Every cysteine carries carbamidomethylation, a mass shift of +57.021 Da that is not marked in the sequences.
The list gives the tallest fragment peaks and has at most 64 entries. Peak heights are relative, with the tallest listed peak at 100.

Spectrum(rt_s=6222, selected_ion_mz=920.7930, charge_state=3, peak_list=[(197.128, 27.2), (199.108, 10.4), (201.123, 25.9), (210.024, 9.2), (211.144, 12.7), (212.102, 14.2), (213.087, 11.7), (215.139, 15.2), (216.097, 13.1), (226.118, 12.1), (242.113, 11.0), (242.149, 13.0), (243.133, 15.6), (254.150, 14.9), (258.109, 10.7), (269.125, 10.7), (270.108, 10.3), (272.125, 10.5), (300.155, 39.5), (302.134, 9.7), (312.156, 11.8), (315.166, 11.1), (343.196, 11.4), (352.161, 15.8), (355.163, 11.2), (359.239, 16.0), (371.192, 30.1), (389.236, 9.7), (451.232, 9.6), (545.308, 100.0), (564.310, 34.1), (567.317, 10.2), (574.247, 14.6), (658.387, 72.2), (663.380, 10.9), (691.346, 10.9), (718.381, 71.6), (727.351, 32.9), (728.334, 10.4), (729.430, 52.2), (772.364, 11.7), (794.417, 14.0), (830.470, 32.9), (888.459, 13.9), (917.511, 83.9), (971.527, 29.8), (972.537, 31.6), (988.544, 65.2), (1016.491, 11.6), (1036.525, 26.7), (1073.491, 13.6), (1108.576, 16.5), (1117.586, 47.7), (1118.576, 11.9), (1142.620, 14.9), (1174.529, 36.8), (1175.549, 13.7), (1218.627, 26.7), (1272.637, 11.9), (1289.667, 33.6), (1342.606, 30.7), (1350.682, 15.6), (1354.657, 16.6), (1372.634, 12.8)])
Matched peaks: y3 +ALR (359.239), y5 +GE (545.308), y6 +L (658.387), y7 +A (729.430), y8 +T (830.470), y9 +S (917.511), y10 +A (988.544), y11 +E (1117.586), y12 +T (1218.627), y13 +A (1289.667), b2 +LE (243.133), b3 +G (300.155), b4 +A (371.192), b6 +PV (567.317), b10 (1073.491), b11 +T (1174.529), b13 +PT (1372.634), y10-17 (971.527), y13-17 (1272.637), a2 (215.139), a4 (343.196), internal PV (197.128), internal TP (199.108), internal TV (201.123), internal GAP (226.118), internal ALG (242.149), internal EGA (258.109), internal ATE (302.134), internal PVD (312.156), internal EGAP (355.163), internal PVDFD (574.247), y10-17 isotope (972.537)
Proposed sequence: LEGAPVDFDETPTVATEASTALGEALR (confidence 0.99)
Modified residues: none; Molecular formula: C119H190N30O45; Theoretical neutral mass: 2759.3501 Da; Mass error: +2.5 ppm; Matched intensity: 64%; Bond coverage: 17 of 26; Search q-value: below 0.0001; Source protein: Uncharacterized protein (PANT1444_LOCUS9774, A0A7S0HNB6); Species: Phaeocystis antarctica; Precursor neutral mass: 2759.357 Da; Order not shown by the fragments: L1-E2, P5-V6, D7-E10, P12-T13, G23-E24, A25-R27

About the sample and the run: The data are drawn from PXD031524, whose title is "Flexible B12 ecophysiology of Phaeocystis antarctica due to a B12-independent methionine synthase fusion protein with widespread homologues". Origin (species): Phaeocystis antarctica. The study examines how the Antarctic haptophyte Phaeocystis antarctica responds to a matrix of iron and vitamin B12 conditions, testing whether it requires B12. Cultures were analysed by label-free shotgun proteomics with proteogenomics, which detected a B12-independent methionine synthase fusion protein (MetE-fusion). The proteins underwent trypsin digestion. Acquisition instrument: Q Exactive.